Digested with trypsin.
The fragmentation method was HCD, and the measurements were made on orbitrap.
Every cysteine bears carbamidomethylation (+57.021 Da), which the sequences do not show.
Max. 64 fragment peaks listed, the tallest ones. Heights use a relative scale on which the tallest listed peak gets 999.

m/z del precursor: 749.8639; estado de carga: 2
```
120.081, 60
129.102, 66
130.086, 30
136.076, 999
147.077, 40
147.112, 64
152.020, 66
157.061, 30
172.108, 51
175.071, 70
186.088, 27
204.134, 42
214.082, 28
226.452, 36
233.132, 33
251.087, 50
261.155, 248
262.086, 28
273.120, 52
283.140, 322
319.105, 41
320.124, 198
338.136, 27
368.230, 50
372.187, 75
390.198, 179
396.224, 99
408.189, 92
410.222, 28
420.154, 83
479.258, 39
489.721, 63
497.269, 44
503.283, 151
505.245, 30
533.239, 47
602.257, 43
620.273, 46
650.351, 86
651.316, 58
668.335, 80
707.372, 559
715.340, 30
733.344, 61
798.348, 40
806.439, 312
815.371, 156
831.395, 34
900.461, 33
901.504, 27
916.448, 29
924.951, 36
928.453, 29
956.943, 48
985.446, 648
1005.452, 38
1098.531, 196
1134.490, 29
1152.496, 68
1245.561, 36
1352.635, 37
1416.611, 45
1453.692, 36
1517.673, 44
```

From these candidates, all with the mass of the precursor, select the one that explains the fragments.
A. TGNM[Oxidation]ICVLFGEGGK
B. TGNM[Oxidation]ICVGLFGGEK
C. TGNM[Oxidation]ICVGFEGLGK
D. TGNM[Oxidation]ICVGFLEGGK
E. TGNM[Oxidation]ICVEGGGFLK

D (TGNM[Oxidation]ICVGFLEGGK). Matches (b and y ions) = 9 for A, 8 for B, 9 for C, 11 for D and 6 for E.

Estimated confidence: fairly confident, 90%
Peak identities: y1 +K at 147.112; y2 +G at 204.134; y3 +G at 261.155; y4 +E at 390.198; y5 +L at 503.283; y6 +F at 650.351; y7 +G at 707.372; y8 +V at 806.439; b3 +TGN at 273.120; b4 +M[Oxidation] at 420.154; b5 +I at 533.239; y1-H2O at 129.102; y1-NH3 at 130.086; y4-H2O at 372.187; a5 at 505.245; internal GNM[Oxidation] at 319.105; immonium F at 120.081